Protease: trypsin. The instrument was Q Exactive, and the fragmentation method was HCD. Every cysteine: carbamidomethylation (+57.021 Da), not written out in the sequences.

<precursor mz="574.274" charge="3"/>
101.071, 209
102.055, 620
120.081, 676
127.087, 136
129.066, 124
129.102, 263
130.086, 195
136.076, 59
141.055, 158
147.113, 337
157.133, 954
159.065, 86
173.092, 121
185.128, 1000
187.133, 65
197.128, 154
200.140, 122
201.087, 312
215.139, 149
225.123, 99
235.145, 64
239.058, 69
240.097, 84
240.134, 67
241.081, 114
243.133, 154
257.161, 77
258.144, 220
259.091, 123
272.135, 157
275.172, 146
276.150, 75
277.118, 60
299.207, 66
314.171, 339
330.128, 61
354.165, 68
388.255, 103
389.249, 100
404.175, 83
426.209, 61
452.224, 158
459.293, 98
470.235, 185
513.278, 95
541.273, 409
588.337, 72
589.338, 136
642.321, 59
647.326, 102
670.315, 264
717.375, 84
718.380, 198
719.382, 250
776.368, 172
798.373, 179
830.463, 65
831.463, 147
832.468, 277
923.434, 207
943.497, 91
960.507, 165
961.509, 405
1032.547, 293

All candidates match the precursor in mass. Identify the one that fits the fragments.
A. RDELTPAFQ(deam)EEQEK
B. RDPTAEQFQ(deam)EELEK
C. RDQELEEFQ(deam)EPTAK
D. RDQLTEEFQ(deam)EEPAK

Candidate B: RDPTAEQFQ(deam)EELEK. Counting the matched b and y ions gives 3 for A, 9 for B, 3 for C and 3 for D.

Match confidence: 99%
Interpreted peaks:
  101.071 imm(Q)
  102.055 imm(E)
  120.081 imm(F)
  129.102 y1-H2O
  130.086 y1-NH3
  147.113 y1
  258.144 y2-H2O
  272.135 b2
  452.224 b4-H2O
  470.235 b4
  513.278 a5
  541.273 b5
  642.321 a6
  647.326 y5
  670.315 b6
  776.368 y6
  798.373 b7
  923.434 y7